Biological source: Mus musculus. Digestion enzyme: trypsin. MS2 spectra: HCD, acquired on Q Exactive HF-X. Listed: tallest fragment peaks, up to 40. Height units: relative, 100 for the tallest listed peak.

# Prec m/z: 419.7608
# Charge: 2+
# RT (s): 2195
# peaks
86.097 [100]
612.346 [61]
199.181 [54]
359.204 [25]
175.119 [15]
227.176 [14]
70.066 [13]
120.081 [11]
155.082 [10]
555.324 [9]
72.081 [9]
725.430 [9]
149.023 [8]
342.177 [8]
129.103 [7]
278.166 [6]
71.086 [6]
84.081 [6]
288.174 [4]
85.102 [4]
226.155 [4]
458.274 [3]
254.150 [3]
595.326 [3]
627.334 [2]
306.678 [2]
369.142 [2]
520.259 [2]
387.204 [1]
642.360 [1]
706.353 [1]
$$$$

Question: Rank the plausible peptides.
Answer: ILGPVPSR, 0.99

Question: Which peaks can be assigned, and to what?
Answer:
86.097  imm. L/I
612.346  y6
199.181  a2
359.204  y3
175.119  y1
227.176  b2
70.066  imm. P
155.082  int GP
555.324  y5
72.081  imm. V
725.430  y7
342.177  y3-NH3
278.166  y5++
458.274  y4
254.150  int GPV
306.678  y6++

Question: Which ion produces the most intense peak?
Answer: m/z 86.097 is identified as imm. L/I, representing the immonium ion of leucine or isoleucine.